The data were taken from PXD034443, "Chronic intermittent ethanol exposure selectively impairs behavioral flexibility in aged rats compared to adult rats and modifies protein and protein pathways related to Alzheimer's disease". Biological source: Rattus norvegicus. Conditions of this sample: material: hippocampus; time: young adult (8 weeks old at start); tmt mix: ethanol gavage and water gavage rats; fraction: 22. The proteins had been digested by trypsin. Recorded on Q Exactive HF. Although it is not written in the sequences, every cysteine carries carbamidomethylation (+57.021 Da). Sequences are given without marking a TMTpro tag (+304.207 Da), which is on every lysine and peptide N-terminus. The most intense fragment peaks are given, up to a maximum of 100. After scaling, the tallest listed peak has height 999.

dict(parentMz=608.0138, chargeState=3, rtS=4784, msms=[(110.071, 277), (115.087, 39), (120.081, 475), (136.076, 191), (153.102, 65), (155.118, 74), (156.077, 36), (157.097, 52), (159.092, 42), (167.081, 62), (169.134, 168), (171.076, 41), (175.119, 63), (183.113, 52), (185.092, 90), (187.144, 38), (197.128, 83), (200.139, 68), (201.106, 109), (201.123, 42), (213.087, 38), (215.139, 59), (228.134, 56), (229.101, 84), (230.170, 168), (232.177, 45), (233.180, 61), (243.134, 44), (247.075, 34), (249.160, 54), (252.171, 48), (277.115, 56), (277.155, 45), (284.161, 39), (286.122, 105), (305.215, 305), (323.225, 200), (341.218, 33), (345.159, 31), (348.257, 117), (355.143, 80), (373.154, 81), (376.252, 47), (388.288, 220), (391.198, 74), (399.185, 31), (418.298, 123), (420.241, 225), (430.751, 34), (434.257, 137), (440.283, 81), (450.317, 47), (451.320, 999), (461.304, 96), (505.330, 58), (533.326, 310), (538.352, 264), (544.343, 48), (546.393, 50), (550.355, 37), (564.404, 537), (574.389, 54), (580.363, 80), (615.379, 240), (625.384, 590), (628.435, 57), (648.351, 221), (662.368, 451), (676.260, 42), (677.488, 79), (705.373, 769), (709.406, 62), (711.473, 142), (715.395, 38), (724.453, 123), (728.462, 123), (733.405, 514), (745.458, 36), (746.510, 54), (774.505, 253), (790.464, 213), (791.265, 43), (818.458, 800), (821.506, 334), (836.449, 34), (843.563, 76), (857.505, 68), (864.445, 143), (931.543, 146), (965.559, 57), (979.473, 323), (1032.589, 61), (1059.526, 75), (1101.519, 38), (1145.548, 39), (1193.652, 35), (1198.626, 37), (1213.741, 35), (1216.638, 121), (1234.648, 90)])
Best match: DIEAMDPS(-18.01)ILK [very likely]
Mods: dehydration on S8
Monoisotopic mass: 1821.0203 Da
Mass error: -0.4 ppm
Bonds covered: 10 of 10
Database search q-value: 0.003
Order not shown by the fragments: none
Annotated peaks:
  451.320 y1
  564.404 y2
  733.405 b4
  662.368 b3
  979.473 b6
  533.326 b2
  305.215 cleaved tag
  420.241 b1
  864.445 b5
  677.488 y3
  843.563 y5
  505.330 a2
  746.510 y4
  546.393 y2-H2O
  1145.548 b8
  715.395 b4-H2O
  836.449 a5